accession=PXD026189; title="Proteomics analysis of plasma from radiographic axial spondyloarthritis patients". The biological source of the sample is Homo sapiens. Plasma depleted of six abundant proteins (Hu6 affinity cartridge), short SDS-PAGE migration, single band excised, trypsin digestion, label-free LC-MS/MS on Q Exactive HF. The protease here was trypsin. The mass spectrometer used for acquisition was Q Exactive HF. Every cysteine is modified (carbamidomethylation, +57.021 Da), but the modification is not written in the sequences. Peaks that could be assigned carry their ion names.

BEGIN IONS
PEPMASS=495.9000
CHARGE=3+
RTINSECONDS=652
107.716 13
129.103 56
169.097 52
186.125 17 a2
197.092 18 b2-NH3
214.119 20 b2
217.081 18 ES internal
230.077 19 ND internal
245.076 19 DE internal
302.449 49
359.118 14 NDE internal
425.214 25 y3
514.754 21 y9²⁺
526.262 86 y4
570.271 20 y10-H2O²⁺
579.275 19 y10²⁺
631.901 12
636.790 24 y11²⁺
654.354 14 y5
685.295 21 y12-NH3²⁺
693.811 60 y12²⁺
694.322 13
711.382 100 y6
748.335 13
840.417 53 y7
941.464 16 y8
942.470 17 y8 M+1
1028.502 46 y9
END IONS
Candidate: VNDESTEGKTSYR
Confidence: confident, 99%
Other candidates: none
Modifications: none
Precursor mass error: +2.6 ppm
Matched intensity: 76%
Bond coverage: 10 of 12